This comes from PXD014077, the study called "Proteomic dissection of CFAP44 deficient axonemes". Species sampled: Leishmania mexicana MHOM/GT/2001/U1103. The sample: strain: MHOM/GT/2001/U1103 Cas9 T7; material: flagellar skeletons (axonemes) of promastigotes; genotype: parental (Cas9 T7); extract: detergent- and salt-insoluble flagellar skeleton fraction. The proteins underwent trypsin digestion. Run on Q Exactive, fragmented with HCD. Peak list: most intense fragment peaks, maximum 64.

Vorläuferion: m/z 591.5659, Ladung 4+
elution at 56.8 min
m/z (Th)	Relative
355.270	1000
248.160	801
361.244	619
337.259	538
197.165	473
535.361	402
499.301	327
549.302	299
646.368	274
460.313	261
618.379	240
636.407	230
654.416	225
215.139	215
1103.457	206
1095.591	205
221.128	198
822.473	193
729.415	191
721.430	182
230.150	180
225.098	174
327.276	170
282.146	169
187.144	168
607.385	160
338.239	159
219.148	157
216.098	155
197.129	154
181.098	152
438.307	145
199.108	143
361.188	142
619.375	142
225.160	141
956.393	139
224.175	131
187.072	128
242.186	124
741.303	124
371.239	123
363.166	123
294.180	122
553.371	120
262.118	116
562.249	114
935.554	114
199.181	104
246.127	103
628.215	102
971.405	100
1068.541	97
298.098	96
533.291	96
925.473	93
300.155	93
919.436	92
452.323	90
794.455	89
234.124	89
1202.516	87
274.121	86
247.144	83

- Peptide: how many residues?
  Number of residues: 20.

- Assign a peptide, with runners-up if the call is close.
  #1 KLIPTTFDQSHC(cam)ITNFVLTK | 0.99

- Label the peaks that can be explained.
  355.270 = b3, 248.160 = y2, 361.244 = y3, 337.259 = b3-H2O, 535.361 = b5-H2O, 460.313 = y4, 636.407 = b6-H2O, 654.416 = b6, 215.139 = internal-IT, 1095.591 = y9, 822.473 = y7, 721.430 = y6, 230.150 = y2-H2O, 225.098 = internal-SH, 327.276 = a3, 282.146 = internal-PTT-H2O, 187.144 = internal-IT-CO, 607.385 = y5, 219.148 = internal-FV-CO, 216.098 = internal-QS, 197.129 = internal-IT-H2O, 181.098 = internal-PT-H2O, 199.108 = internal-PT, 361.188 = internal-NFV, 225.160 = b2-NH3, 224.175 = b2-H2O, 242.186 = b2, 363.166 = internal-TNF, 553.371 = b5, 262.118 = internal-NF, 562.249 = internal-PTTFD, 935.554 = y8, 246.127 = internal-C(cam)I-CO, 298.098 = internal-HC(cam), 300.155 = internal-PTT, 452.323 = b4, 234.124 = internal-NF-CO, 274.121 = internal-C(cam)I, 247.144 = internal-FV

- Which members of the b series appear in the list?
  b2, b3, b4, b5 and b6.

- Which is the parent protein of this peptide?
  Paraflagellar rod component (LMXM_36_4230, E9ATK7), residues 244 to 263.

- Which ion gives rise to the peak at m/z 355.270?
  It is b3 at m/z 355.270: the first 3 residues (KLI), charge 1+.

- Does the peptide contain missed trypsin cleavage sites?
  Yes, 1: after K1.